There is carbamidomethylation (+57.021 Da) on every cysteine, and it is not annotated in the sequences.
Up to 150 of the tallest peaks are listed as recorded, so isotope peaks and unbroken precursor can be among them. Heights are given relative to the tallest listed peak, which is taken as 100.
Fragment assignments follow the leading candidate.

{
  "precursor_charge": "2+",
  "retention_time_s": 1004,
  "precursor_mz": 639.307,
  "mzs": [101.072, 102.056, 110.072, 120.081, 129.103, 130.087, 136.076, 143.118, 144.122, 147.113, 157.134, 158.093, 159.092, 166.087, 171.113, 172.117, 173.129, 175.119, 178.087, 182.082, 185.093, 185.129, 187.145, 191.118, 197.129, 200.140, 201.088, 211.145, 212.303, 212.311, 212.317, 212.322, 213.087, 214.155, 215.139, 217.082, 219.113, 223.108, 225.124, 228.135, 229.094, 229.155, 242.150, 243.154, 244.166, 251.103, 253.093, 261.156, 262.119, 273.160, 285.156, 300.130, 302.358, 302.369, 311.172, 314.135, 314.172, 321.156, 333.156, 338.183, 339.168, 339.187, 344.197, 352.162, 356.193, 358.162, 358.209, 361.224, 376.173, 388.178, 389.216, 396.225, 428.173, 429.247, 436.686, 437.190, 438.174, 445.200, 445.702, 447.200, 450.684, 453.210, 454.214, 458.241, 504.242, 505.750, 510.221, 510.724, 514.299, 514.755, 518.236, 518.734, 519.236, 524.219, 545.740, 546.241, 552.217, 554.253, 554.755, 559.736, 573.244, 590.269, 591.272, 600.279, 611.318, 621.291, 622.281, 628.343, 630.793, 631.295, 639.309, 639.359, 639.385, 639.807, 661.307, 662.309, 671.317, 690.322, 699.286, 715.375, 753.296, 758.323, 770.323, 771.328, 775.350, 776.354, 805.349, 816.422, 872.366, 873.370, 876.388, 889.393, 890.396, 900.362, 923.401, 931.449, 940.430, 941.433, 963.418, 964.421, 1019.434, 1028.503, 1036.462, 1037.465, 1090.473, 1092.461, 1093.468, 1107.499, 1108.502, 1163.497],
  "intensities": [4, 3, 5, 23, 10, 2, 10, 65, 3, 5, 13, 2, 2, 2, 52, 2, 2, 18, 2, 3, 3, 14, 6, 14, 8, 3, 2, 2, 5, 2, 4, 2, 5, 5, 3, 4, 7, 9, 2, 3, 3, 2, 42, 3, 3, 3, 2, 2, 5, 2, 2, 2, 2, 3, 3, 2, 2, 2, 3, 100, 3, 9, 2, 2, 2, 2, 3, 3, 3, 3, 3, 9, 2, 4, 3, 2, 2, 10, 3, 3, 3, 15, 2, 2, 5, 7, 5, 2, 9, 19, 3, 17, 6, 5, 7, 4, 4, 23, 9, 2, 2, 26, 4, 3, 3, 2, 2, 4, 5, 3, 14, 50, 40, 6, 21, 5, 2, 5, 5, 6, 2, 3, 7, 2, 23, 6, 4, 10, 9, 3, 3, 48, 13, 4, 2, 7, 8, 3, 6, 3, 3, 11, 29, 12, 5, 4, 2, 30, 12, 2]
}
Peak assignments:
110.072 imm. H
120.081 imm. F
136.076 imm. Y
143.118 a(2)
144.122 a(2) M+1
157.134 internal IA-CO
158.093 y(1)-NH3
171.113 b(2)
172.117 b(2) M+1
175.119 y(1)
185.129 internal IA
191.118 internal AF-CO
214.155 a(3)
219.113 internal AF
229.094 internal NN
242.150 b(3)
243.154 b(3) M+1
253.093 internal HD
262.119 internal FN
300.130 internal NNA
321.156 y(2)-NH3
333.156 internal AFN
338.183 y(2)
339.187 y(2) M+1
361.224 a(4)
388.178 y(6)(2+)
389.216 b(4)
436.686 y(7)-NH3(2+)
437.190 internal NNAH
438.174 internal NAHD
445.200 y(7)(2+)
445.702 y(7)(2+) M+1
447.200 internal AFNN
453.210 y(3)
454.214 y(3) M+1
510.221 y(8)-NH3(2+)
510.724 y(8)-NH3(2+) M+1
518.734 y(8)(2+)
519.236 y(8)(2+) M+1
545.740 y(9)-NH3(2+)
546.241 y(9)-NH3(2+) M+1
554.253 y(9)(2+)
554.755 y(9)(2+) M+1
573.244 y(4)-NH3
590.269 y(4)
591.272 y(4) M+1
600.279 b(6)-NH3
630.793 precursor-NH3(2+)
631.295 precursor-NH3(2+) M+1
639.309 precursor(2+)
639.807 precursor(2+) M+1
661.307 y(5)
662.309 y(5) M+1
671.317 b(7)-NH3
758.323 y(6)-NH3
775.350 y(6)
776.354 y(6) M+1
872.366 y(7)-NH3
873.370 y(7)-NH3 M+1
889.393 y(7)
890.396 y(7) M+1
923.401 b(9)-NH3
940.430 b(9)
941.433 b(9) M+1
1019.434 y(8)-NH3
1036.462 y(8)
1037.465 y(8) M+1
1090.473 y(9)-NH3
1107.499 y(9)
1108.502 y(9) M+1
First choice: GIAFNNAHDYR
Match confidence: 99%
Calculated mass: 1276.5949 Da | Neutral mass: 1276.599 Da

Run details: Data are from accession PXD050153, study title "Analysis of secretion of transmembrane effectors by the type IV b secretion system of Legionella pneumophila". Sample species: Legionella pneumophila. The enzyme used for digestion was trypsin. Instrument: Q Exactive; fragmentation: HCD.